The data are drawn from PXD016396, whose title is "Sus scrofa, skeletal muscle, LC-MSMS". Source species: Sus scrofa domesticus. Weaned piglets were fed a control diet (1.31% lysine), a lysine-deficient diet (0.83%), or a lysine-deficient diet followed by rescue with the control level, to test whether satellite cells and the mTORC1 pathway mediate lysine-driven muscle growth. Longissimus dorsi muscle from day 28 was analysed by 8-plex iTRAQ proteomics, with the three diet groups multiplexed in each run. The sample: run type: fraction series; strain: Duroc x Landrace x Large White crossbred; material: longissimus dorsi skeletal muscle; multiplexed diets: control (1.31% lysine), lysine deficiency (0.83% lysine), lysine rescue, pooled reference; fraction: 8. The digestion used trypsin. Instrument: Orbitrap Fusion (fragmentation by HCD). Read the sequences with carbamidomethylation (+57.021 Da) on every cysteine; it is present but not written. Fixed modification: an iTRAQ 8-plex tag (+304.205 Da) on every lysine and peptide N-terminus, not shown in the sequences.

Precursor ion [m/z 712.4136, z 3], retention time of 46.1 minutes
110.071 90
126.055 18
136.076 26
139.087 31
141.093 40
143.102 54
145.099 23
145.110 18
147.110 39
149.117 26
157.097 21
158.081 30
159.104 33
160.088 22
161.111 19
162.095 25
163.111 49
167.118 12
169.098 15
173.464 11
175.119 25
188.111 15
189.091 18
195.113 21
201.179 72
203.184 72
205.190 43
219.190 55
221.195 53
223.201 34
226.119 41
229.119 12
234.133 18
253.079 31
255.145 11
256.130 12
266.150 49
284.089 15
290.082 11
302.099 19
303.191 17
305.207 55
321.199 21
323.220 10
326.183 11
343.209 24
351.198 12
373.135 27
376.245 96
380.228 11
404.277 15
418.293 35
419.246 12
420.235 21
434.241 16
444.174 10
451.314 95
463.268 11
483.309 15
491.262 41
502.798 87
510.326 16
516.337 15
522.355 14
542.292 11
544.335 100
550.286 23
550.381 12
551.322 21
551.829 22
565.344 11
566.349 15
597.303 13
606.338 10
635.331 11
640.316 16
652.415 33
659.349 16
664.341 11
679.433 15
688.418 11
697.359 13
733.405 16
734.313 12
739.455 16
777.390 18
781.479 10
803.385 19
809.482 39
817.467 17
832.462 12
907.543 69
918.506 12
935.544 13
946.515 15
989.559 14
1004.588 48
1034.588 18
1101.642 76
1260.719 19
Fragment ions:
175.119 y1 +R
343.209 y3 +PA
652.415 y6 +PLV
739.455 y7 +S
907.543 y9 +PA
1004.588 y10 +P
502.798 y10(2+)
1101.642 y11 +P
551.322 y11(2+)
376.245 b1 +A
544.335 b3 +PA
809.482 b6 +PPA
1034.588 b8 +PQ
326.183 y3-NH3
516.337 a3
256.130 int(PAS)
266.150 int(PAP)
434.241 int(PAPPA)
491.262 int(PPAPQ)
ID: APAPPAPQPPPASPLVPAR
Assignment confidence: 0.99
Alternatives: none in contention
Mods: only the fixed ones | Molecular formula: C92[13C]7H159N26[15N]O25 | Theoretical neutral mass: 2134.2206 Da | Cleavages seen: 10 of 18 | Neutral mass: 2134.219 Da